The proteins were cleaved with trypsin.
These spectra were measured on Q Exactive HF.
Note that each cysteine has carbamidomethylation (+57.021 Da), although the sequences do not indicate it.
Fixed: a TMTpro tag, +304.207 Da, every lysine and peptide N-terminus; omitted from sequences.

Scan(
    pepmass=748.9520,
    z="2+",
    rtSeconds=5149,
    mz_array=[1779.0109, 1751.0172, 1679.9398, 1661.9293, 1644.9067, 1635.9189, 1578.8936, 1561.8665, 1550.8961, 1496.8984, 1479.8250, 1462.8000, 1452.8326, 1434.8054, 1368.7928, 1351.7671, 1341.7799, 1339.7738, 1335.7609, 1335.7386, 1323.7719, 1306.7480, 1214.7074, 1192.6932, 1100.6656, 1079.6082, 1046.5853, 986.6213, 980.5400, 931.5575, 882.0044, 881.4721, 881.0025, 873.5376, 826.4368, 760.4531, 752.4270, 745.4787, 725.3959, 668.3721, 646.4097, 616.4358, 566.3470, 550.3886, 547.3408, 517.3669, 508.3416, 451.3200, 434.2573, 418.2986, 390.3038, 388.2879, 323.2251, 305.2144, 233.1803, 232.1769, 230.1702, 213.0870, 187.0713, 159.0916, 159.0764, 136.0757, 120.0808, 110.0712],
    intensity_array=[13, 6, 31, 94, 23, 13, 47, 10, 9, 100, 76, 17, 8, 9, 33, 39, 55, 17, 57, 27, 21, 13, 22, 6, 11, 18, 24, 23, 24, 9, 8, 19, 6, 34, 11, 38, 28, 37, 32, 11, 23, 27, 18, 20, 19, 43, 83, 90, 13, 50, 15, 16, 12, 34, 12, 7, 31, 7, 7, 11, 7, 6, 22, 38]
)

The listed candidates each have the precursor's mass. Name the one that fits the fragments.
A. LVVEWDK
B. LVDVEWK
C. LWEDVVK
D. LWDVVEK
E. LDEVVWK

A; LVVEWDK. b and y ions that find a matching peak: 12 for A, 6 for B, 5 for C, 4 for D and 4 for E.

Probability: 99%
Peak annotations:
p	1496.90
y1	451.32
b1	418.30
b2	517.37
b4	745.48
tag ion	305.21
y3	752.43
b3	616.44
y5	980.54
b6	1046.59
y4	881.47
y2	566.35
y6	1079.61
a1	390.30
imm(W)	159.09
b5	931.56